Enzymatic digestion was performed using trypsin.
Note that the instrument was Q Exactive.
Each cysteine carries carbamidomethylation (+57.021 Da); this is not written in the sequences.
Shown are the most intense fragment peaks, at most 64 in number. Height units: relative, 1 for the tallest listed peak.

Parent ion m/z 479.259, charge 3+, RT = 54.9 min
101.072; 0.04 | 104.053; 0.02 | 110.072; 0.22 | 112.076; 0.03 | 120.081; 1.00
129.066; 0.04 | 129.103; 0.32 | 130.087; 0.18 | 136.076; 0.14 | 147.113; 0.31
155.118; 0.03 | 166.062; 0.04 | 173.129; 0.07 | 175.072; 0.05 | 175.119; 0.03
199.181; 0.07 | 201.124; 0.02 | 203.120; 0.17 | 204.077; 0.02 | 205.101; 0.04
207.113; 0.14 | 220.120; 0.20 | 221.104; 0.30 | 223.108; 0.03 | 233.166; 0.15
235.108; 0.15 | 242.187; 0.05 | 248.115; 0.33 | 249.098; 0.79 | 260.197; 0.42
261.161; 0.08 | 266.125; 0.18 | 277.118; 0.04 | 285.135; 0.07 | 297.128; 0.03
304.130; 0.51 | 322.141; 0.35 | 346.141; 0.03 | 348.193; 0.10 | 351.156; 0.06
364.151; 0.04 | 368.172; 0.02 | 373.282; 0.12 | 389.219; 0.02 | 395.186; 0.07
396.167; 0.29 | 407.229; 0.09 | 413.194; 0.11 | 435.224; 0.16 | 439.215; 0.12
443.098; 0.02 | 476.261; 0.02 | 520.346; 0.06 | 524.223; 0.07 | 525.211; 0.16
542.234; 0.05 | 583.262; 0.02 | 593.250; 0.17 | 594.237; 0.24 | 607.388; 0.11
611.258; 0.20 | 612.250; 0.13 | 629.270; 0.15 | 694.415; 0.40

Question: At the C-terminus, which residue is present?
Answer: Lysine, written K.

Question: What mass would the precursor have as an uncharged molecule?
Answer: Evaluating 3 × (m/z − 1.00728) gives 1434.755 Da.

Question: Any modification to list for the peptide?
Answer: None.

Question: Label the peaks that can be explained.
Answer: 101.072 -> a1+, 110.072 -> imm H, 120.081 -> imm F, 129.103 -> y1-H2O+, 130.087 -> y1-NH3+, 147.113 -> y1+, 173.129 -> int SI-CO, 175.072 -> int SS, 201.124 -> int SI, 207.113 -> int SF-CO, 233.166 -> int FI-CO, 235.108 -> int SF, 242.187 -> y2-H2O+, 248.115 -> b2-H2O+, 249.098 -> b2-NH3+, 260.197 -> y2+, 261.161 -> int FI, 266.125 -> b2+, 277.118 -> int FE, 285.135 -> int HF, 304.130 -> int SSF-H2O, 322.141 -> int SSF, 346.141 -> int FES-H2O, 348.193 -> int SFI, 364.151 -> int FES, 373.282 -> y3+, 395.186 -> b3-H2O+, 396.167 -> b3-NH3+, 413.194 -> b3+, 435.224 -> int ISSF, 520.346 -> y4+, 524.223 -> b4-H2O+, 525.211 -> b4-NH3+, 542.234 -> b4+, 607.388 -> y5+, 611.258 -> b5-H2O+, 629.270 -> b5+, 694.415 -> y6+

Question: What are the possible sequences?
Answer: QHFESISSFILK (firm)

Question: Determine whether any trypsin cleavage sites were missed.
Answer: No missed sites.

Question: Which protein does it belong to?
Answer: Metalloprotease TldD/E C-terminal domain-containing protein (FUT82_12650, A0A0B7GWA9, Treponema phagedenis), residues 7 to 18.

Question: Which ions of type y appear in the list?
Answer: y1, y2, y3, y4, y5 and y6.

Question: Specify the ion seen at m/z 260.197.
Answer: m/z 260.197, ion y2+, the last 2 residues (LK), charge 1+.